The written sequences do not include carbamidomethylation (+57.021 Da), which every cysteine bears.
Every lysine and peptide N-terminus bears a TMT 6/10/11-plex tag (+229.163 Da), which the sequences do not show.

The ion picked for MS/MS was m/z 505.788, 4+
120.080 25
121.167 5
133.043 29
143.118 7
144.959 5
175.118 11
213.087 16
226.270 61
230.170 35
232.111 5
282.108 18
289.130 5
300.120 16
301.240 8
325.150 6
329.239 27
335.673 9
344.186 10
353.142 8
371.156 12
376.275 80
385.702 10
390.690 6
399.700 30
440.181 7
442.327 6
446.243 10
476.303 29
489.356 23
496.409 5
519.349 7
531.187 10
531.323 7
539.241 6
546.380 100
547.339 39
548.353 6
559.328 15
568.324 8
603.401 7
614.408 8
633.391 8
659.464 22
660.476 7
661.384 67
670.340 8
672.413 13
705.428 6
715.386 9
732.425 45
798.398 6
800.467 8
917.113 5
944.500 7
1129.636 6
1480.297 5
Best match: VFANAPDSACVIGLK
Estimated confidence: 99%
Modified residues: only the fixed ones; Molecular formula: C85[13C]8H152N20[15N]2O25S; Protein match: ATP-dependent 6-phosphofructokinase, liver type (PFKL, P17858); Residues: 699-713; Organism: Homo sapiens; Measured neutral mass: 2019.123 Da; Order taken from the database: P6-D7, S8-V11
Marked peaks: y1 376.275, y2 489.356, y3 546.380, y4 659.464, b1 329.239, b2 476.303, b3 547.339, b4 661.384, b5 732.425, b7 944.500, b5-NH3 715.386, a1 301.240, a3 519.349, a4 633.391, PD internal 213.087, PDS-H2O internal 282.108, PDS internal 300.120, APDS internal 371.156, PDSAC internal 531.187, immonium F 120.080, immonium C(cam) 133.043, intact tag 230.170

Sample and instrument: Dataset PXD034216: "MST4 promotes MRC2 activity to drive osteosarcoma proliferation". Sample species: Homo sapiens. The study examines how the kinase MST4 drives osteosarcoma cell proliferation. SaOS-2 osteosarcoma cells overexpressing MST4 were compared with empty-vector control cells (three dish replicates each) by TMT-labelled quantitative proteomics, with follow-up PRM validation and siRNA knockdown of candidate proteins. Digestion was done with trypsin. Peptides were fragmented with HCD and the spectra were recorded on Orbitrap Fusion.